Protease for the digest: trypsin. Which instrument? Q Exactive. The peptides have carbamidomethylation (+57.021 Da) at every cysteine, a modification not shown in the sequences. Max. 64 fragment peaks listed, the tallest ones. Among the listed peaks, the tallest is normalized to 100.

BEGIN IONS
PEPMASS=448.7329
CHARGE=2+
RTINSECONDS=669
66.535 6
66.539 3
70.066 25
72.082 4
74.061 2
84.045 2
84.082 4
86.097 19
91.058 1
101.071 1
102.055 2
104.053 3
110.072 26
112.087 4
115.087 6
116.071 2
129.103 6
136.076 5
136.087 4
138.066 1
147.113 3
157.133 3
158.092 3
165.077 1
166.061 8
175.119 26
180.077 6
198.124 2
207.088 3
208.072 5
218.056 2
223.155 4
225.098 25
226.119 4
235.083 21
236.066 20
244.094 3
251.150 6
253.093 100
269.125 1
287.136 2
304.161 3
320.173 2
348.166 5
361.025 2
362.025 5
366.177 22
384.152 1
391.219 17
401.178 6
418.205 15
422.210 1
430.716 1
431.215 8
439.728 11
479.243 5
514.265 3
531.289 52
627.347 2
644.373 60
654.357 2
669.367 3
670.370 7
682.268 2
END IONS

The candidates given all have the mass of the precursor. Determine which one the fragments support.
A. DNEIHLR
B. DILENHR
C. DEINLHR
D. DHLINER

D
The b and y ion matches total 2 for A, 2 for B, 2 for C and 8 for D.

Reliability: almost certain, 99%
Fragment ions: 175.119 = y1; 304.161 = y2; 418.205 = y3; 531.289 = y4; 644.373 = y5; 391.219 = y6^2; 253.093 = b2; 366.177 = b3; 158.092 = y1-NH3; 287.136 = y2-NH3; 401.178 = y3-NH3; 514.265 = y4-NH3; 627.347 = y5-NH3; 235.083 = b2-H2O; 348.166 = b3-H2O; 225.098 = a2; 439.728 = precursor-H2O^2; 223.155 = internal HL-CO; 244.094 = internal NE; 251.150 = internal HL; 84.045 = imm(E-H2O); 86.097 = imm(L/I); 102.055 = imm(E); 110.072 = imm(H); 112.087 = imm(R-NH3)